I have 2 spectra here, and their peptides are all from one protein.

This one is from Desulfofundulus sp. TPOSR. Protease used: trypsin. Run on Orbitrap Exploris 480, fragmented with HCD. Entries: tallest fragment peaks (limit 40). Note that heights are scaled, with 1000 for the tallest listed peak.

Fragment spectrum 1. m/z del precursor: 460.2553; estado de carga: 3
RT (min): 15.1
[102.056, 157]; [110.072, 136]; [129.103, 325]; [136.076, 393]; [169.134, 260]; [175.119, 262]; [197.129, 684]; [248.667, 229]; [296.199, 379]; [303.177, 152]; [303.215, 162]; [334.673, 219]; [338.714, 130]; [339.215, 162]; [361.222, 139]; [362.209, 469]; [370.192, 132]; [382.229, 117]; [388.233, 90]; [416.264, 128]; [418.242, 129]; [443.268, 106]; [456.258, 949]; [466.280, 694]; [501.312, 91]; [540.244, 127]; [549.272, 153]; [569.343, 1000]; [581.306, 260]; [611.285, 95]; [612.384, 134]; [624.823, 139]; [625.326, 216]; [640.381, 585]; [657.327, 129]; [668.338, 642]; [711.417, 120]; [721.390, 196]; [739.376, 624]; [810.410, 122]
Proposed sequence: RAIDLAASYDRK (confidence 0.99)
Explained peaks:
129.103	y1-H2O
136.076	imm. Y
303.215	y2
334.673	y5++
370.192	y6++
418.242	y3
456.258	b4
569.343	b5
581.306	y4
612.384	a6
640.381	b6
668.338	y5
711.417	b7
739.376	y6
810.410	y7

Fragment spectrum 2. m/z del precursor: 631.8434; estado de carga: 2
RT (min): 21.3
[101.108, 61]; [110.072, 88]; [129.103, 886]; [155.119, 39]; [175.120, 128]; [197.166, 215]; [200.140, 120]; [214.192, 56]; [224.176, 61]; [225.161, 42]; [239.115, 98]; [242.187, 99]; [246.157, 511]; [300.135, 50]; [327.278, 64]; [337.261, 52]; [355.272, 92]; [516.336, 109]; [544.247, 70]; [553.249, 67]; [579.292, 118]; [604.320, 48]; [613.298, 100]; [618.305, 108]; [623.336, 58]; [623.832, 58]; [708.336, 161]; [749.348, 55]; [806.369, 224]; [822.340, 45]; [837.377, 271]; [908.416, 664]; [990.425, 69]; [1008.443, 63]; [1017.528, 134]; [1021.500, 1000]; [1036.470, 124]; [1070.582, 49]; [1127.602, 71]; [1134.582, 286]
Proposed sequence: KIIAEEFADAR (confidence 0.99)
Explained peaks:
101.108	a1
175.120	y1
214.192	a2
224.176	b2-H2O
225.161	b2-NH3
242.187	b2
246.157	y2
327.278	a3
337.261	b3-H2O
355.272	b3
579.292	y5
623.336	prec-NH3++
623.832	prec-NH3++ isotope
708.336	y6
837.377	y7
908.416	y8
1017.528	b9
1021.500	y9
1134.582	y10

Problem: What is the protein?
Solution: D-alanine--D-alanine ligase (ddl, A0A1M6G5H6, Desulfofundulus thermosubterraneus).

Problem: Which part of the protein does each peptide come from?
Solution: RAIDLAASYDRK (207-218), KIIAEEFADAR (218-228).

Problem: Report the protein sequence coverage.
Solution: Coverage = 22/372 residues = 6%.